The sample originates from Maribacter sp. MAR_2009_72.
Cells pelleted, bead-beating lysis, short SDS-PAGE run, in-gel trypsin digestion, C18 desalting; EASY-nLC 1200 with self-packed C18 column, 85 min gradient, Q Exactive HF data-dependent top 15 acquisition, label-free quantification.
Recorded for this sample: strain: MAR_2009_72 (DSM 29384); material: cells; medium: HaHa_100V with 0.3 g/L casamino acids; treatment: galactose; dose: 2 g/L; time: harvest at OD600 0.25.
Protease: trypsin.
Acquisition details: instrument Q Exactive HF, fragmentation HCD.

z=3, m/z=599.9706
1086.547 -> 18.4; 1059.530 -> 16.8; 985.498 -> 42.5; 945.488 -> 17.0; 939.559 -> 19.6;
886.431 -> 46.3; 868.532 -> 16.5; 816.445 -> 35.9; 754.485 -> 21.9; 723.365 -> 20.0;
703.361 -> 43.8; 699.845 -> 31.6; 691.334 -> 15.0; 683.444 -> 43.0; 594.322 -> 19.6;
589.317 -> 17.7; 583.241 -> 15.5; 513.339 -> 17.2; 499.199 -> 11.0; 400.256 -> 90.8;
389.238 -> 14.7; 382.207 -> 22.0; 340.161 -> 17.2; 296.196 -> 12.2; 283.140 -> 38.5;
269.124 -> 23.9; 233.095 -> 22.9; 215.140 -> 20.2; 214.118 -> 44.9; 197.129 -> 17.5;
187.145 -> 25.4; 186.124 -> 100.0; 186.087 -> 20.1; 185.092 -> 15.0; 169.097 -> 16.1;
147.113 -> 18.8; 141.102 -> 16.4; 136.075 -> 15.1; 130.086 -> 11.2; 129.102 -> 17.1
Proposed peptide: NVSVPGNANELNAELEK (99%)
Chemical formula: C75H124N22O29
Calculated mass: 1796.8905 Da
Cleavages seen: 9 of 16
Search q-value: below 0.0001
Neutral mass: 1796.890 Da
What each peak is: {"y1": 147.113, "y3": 389.238, "y5": 589.317, "y6": 703.361, "y7": 816.445, "y8": 945.488, "y9": 1059.530, "y13(2+)": 699.845, "b2": 214.118, "y1-H2O": 129.102, "y1-NH3": 130.086, "y13-NH3(2+)": 691.334, "b3-H2O": 283.140, "b4-H2O": 382.207, "a2": 186.124, "internal-NA": 186.087, "internal-VP": 197.129, "internal-PGN": 269.124, "internal-PGNA": 340.161}
Likely co-fragmented peptide: ITVYEGVGSFK, 2+, precursor 600.32. Ions: b2 215.140, y6 594.322, y7 723.365, y8 886.431, y9 985.498, y10 1086.547